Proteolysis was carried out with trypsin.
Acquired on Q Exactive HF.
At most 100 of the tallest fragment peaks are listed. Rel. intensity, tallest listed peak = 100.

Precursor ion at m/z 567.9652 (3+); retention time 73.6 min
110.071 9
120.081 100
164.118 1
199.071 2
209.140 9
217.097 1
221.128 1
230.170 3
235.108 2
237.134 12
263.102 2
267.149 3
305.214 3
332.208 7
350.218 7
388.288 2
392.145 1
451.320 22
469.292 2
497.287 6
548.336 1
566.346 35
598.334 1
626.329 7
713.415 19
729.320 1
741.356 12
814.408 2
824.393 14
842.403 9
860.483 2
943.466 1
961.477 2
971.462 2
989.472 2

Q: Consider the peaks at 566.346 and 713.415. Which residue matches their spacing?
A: The residue matching the gap of 147.069 is phenylalanine (F), residue mass 147.068.

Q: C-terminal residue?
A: K = lysine.

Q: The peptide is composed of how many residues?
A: Its length is 11 residues.

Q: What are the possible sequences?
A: HVLFEDTFFDK(+304.21)
Conf.: very high, 99%

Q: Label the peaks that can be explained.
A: imm(H) = 110.071, imm(F) = 120.081, a2 = 209.140, FD-28 internal = 235.108, b2 = 237.134, FD internal = 263.102, intact tag = 305.214, b3-18 = 332.208, b3 = 350.218, FED internal = 392.145, y1 = 451.320, a4 = 469.292, b4 = 497.287, y2-18 = 548.336, y2 = 566.346, a5 = 598.334, b5 = 626.329, y3 = 713.415, b6 = 741.356, a7 = 814.408, b7-18 = 824.393, b7 = 842.403, y4 = 860.483, a8 = 961.477, b8-18 = 971.462, b8 = 989.472

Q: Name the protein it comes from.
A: Synaptic vesicle glycoprotein 2B (Sv2b, Q63564), residues 466 to 476.

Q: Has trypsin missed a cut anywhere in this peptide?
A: None.